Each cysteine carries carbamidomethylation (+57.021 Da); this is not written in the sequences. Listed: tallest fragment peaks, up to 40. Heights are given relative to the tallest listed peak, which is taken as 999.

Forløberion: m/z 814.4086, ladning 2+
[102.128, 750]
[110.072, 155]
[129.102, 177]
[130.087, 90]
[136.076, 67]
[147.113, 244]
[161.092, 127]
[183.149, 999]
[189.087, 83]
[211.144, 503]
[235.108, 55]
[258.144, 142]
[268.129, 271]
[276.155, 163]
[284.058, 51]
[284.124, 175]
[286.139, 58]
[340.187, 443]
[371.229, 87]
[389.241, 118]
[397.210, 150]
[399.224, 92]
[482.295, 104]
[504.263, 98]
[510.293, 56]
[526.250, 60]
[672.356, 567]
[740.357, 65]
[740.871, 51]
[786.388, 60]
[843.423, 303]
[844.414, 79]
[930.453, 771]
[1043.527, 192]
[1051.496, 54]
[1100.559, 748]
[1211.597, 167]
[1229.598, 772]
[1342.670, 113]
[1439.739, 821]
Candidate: TSPIEGLSGNPADIEK (99%)
Formula: C69H114N18O27 | Error: -4.6 ppm | Share of listed intensity explained: 85% | Backbone bonds with an ion: 12 of 15 | Organism: Danio rerio | Observed mass: 1626.803 Da
Labelled peaks: y1-H2O (129.102) | y1-NH3 (130.087) | y1 (147.113) | a2 (161.092) | internal PI-CO (183.149) | b2 (189.087) | internal PI (211.144) | a3 (258.144) | b3-H2O (268.129) | y2 (276.155) | internal PAD (284.124) | b3 (286.139) | internal PIE (340.187) | y3-H2O (371.229) | y3 (389.241) | internal PIEG (397.210) | b4 (399.224) | y4 (504.263) | internal PIEGL (510.293) | internal PADIE (526.250) | y6 (672.356) | y8 (843.423) | y9 (930.453) | y10 (1043.527) | y11 (1100.559) | y12-H2O (1211.597) | y12 (1229.598) | y13 (1342.670) | y14 (1439.739)

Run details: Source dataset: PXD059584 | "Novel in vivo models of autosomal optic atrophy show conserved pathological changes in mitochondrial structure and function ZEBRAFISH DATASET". organism=Danio rerio. The study tests how loss of Opa1, the gene behind autosomal optic atrophy, affects mitochondrial proteins in vivo, using zebrafish opa1 crispant larvae. Heads of opa1 crispant and buffer-injected control larvae at about 123 hours post fertilisation were compared by label-free proteomics. Peptides were produced with trypsin as the protease. What were the spectra measured on? Q Exactive. Multiply charged fragments may be listed at their singly charged m/z, since the data were charge-deconvoluted.